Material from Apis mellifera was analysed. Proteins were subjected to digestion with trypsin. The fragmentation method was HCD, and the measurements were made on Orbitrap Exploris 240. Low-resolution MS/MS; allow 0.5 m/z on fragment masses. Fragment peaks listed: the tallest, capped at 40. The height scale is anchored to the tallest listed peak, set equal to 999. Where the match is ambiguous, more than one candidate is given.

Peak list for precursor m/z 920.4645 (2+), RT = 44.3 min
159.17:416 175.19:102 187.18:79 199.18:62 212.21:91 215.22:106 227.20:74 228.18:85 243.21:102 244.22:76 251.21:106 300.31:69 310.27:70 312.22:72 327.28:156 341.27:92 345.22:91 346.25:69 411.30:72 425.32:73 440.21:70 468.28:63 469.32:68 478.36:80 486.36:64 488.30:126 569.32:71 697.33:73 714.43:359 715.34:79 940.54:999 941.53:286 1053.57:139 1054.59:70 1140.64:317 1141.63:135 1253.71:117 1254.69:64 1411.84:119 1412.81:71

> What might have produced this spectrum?
ELWGTLSLPEPENQAR 0.99

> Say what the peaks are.
175.19 → y1+
488.30 → y4+
714.43 → y6+
940.54 → y8+
1053.57 → y9+
1140.64 → y10+
1253.71 → y11+
1411.84 → y13+
243.21 → b2+
486.36 → b4+
228.18 → y2-H2O+
411.30 → b3-H2O+
468.28 → b4-H2O+
469.32 → b4-NH3+
569.32 → b5-H2O+
215.22 → a2+
159.17 → imm W
715.34 → y6+ isotope
941.53 → y8+ isotope
1054.59 → y9+ isotope
1141.63 → y10+ isotope
1254.69 → y11+ isotope
1412.81 → y13+ isotope

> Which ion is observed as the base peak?
The identity of the m/z 940.54 peak is y8+: the last 8 residues (PEPENQAR), charge 1+.

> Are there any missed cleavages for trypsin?
No.

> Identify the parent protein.
Uncharacterized protein LOC409465 (LOC409465, A0A7M7MNW1), residues 239 to 254.